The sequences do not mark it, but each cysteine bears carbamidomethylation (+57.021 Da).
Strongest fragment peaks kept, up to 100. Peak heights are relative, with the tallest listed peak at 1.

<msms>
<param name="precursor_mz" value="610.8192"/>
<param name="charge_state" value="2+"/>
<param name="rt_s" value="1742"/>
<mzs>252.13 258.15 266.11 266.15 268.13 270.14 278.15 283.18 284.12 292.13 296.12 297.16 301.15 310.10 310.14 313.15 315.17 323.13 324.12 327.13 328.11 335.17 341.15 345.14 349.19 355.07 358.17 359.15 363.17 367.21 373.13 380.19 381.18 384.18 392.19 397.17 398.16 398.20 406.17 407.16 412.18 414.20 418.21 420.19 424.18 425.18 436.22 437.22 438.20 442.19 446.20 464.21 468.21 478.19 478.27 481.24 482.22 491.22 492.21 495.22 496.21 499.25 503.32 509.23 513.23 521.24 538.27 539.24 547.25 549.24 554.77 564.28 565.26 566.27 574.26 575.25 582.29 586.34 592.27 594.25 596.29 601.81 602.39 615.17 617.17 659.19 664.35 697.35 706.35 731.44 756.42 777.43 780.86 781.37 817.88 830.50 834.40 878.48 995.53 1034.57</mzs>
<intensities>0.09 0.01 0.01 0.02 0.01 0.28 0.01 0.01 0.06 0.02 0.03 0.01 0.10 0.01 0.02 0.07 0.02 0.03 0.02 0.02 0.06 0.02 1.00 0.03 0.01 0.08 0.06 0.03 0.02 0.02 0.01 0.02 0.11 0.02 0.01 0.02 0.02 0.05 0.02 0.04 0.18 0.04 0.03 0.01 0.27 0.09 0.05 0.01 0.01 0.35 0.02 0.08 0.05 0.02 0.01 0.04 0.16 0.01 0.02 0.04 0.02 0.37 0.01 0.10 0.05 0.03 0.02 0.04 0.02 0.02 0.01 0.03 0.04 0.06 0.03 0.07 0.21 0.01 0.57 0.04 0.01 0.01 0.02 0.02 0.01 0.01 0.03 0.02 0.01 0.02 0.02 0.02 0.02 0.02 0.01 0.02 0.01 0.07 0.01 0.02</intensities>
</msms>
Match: GEGVTLWTVMK
Certainty: 0.90
Elemental formula: C55H89N13O16S | Precursor error: -2.7 ppm | Bond coverage: 6 of 10 | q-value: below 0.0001 | Order not shown by the fragments: G1-E2, G3-V4, T8-V9, M10-K11
What each peak is: y2 = 278.15, y4 = 478.27, y5 = 664.35, y6 = 777.43, y7 = 878.48, y9 = 1034.57

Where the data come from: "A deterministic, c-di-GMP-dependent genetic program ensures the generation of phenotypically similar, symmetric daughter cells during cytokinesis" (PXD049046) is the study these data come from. The biological material was derived from Myxococcus xanthus. Peptides were produced with trypsin as the protease. Tandem mass spectra were obtained on Orbitrap Exploris 480 by means of HCD fragmentation.